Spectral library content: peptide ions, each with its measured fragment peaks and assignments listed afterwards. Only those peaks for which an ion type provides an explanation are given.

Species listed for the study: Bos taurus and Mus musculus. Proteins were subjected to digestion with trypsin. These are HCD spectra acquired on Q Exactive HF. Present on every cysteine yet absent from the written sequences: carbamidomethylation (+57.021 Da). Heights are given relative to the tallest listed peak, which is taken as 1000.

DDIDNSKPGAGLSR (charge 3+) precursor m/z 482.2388
657.368   1000 = y7
175.119   183 = y1
203.067   157 = a2
231.062   146 = b2
560.318   108 = y6
329.186   87 = y7 2+
432.255   62 = y4
551.284   62 = y11 2+
258.145   56 = int GLS
226.120   51 = int PGA
240.135   46 = int GLS-H2O
503.294   41 = y5
129.113   39 = imm(R)
Confidence in the match: 99%

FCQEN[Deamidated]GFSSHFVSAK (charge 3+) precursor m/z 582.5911
305.182   1000 = y3
147.113   797 = y1
862.443   777 = y8
129.102   757 = y1-H2O
308.106   651 = b2
551.319   585 = y5
130.086   528 = y1-NH3
404.249   484 = y4
289.096   469 = int CQ
775.414   461 = y7
591.281   399 = y11 2+
1181.566   390 = y11
218.151   380 = y2
533.769   374 = y10 2+
688.378   367 = y6
133.043   352 = imm(C(cam))
711.319   352 = y13-NH3 2+
1066.530   351 = y10
646.799   270 = y12-H2O 2+
710.826   266 = y13-H2O 2+
280.112   262 = a2
505.256   227 = y9 2+
459.197   197 = int FSSH
431.724   197 = y8 2+
344.691   196 = y6 2+
Confidence in the match: 99%